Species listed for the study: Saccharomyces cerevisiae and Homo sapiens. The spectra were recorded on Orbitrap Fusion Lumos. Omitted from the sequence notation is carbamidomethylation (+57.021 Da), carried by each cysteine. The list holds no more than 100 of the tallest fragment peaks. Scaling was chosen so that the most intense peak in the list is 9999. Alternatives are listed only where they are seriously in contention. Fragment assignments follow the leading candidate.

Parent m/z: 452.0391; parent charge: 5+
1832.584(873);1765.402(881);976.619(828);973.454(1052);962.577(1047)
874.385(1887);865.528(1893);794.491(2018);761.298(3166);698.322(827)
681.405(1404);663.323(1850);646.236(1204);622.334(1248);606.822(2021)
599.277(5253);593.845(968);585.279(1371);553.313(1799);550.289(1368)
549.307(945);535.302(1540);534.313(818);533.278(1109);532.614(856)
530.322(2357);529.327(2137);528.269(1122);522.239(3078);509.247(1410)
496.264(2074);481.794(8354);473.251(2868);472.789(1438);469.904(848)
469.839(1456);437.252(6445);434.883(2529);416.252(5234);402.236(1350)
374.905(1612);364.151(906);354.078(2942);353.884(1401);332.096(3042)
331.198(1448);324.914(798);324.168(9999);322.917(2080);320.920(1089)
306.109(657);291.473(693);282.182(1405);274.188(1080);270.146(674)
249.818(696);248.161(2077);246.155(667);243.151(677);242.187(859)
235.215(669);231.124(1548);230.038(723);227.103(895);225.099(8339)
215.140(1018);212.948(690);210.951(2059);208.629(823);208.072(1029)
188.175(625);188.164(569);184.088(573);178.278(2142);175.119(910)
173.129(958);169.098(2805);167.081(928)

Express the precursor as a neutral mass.
The value is 2255.159 Da, the product of (m/z − 1.00728) and 5.

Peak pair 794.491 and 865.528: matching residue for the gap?
Peak-to-peak difference 71.037; matches alanine (A), residue mass 71.037.

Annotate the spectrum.
y2+ +TK 248.16, y4+ +PA 416.25, y4++ 208.63, y5+ +H 553.31, y6+ +K 681.41, y7+ +L 794.49, y8+ +A 865.53, y9+ +P 962.58, y9++ 481.79, y10++ +P 530.32, y10+++ 353.88, b2+ +SH 225.10, b3+ +V 324.17, b4+ +L 437.25, b9++ 522.24, b11++ +PG 599.28, y5-H2O+ 535.30, y9-H2O++ 472.79, b9-H3PO4++ 473.25, b11-H3PO4++ 550.29, internal PA 169.10, internal PE 227.10, internal LK 242.19, internal PAT 270.15, internal PAL 282.18

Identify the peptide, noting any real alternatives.
SHVLPEGRS(ph)PGPPALKHPATK (confidence 0.99)

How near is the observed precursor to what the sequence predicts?
The calculated m/z comes out at 452.0388, for an error of +0.7 ppm.

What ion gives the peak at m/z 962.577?
At m/z 962.577 the ion is y9+, which denotes the last 9 residues (PALKHPATK), charge 1+.

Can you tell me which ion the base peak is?
m/z: 324.168 | Ion: b3+ | Description: the first 3 residues (SHV), charge 1+